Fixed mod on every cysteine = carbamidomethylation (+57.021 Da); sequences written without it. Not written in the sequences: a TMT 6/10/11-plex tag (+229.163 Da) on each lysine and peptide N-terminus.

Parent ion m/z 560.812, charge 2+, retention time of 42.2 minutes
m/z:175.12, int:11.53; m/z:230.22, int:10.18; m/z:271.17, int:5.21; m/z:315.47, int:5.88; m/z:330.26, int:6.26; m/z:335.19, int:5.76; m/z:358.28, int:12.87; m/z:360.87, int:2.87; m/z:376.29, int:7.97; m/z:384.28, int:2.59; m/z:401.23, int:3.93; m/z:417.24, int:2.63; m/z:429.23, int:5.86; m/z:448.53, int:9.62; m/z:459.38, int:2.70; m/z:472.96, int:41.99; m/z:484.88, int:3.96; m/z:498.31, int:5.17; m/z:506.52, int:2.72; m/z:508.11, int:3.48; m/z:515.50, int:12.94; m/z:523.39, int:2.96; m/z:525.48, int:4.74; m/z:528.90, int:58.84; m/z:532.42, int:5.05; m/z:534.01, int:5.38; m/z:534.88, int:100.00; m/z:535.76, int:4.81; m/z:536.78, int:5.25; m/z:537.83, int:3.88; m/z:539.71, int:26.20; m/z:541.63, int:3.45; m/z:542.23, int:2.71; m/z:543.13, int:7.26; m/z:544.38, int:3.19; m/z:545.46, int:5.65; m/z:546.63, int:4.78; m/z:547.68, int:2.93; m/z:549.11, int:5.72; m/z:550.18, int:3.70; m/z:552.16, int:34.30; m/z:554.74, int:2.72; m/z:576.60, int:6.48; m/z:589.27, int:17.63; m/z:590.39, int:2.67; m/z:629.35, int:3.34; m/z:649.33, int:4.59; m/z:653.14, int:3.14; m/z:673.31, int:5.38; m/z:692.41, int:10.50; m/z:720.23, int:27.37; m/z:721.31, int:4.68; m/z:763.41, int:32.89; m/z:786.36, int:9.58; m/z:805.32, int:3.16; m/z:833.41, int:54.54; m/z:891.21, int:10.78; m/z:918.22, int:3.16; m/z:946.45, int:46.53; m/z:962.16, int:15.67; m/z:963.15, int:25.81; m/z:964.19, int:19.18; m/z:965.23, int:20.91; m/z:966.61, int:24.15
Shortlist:
1. QACMLIR [0.99]
Modified residues: only the fixed ones
Calculated mass: 1119.6096 Da
Explained intensity: 35%
Backbone bonds with an ion: 6 of 6
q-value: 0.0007
Taxon: Homo sapiens
Neutral mass: 1119.609 Da
Residues the ladder does not order: none
What each peak is: b5 at 833.41, b6 at 946.45, precursor-H2O^2+ at 552.16, y6 at 763.41, b4 at 720.23, b3 at 589.27, b1 at 358.28, y1 at 175.12, y5 at 692.41, a1 at 330.26, b2 at 429.23, y2-NH3 at 271.17, y4 at 532.42, b4 13C at 721.31, b3 13C at 590.39, y3-NH3 at 384.28

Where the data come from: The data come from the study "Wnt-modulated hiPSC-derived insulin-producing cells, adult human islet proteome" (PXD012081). Species of origin: Homo sapiens. The sample: run type: fraction series; material: hiPSC-derived pancreatic endocrine cells and adult pancreatic islets (mixed in TMT pool); extract: basic pH reversed-phase peptide fraction. The enzyme used for digestion was trypsin. Measured on Orbitrap Fusion (CID). Fragments were measured at unit resolution, so match them within 0.5 m/z.